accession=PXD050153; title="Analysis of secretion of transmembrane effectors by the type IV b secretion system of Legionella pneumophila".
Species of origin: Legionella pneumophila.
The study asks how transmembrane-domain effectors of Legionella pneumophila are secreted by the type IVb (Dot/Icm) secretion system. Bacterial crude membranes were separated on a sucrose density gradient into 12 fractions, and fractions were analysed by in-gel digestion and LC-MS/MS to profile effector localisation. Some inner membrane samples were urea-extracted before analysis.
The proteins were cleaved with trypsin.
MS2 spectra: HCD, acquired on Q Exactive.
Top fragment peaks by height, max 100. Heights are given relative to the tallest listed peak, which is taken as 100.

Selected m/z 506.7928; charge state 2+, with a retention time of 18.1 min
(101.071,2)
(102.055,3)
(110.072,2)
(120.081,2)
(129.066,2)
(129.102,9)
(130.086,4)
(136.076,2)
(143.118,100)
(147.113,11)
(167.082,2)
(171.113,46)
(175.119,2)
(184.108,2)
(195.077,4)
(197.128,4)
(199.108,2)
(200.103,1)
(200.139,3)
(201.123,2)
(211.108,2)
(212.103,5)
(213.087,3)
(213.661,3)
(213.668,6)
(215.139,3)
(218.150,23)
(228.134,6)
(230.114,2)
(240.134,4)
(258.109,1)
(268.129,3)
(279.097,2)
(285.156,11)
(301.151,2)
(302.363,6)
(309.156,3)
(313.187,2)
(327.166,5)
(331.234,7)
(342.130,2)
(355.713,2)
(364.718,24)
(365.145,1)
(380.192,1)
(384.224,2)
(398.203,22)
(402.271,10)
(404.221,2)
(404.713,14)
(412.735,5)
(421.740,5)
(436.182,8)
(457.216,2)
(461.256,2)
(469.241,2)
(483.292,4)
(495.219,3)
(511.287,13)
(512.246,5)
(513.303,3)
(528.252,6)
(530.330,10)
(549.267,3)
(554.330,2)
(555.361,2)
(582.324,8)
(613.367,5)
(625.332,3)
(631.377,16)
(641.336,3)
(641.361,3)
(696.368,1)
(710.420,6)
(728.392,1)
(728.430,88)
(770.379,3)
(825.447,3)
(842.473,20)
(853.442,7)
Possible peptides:
* GLNPTQAIAK [firm]
Modified residues: none | Matched intensity: 79% | Order not shown by the fragments: G1-L2
Peak labels:
  147.113 y1
  218.150 y2
  331.234 y3
  402.271 y4
  530.330 y5
  631.377 y6
  728.430 y7
  364.718 y7²⁺
  842.473 y8
  421.740 y8²⁺
  171.113 b2
  285.156 b3
  129.102 y1-H2O
  130.086 y1-NH3
  200.139 y2-H2O
  201.123 y2-NH3
  513.303 y5-NH3
  613.367 y6-H2O
  710.420 y7-H2O
  355.713 y7-H2O²⁺
  825.447 y8-NH3
  412.735 y8-H2O²⁺
  268.129 b3-NH3
  143.118 a2
  184.108 internal NP-CO
  199.108 internal PT
  200.103 internal QA
  212.103 internal NP
  228.134 internal LN
  230.114 internal TQ
  301.151 internal TQA
  309.156 internal PTQ-H2O
  313.187 internal QAI
  327.166 internal PTQ
  384.224 internal QAIA
  398.203 internal PTQA
  511.287 internal PTQAI
  582.324 internal PTQAIA
  101.071 Imm-Q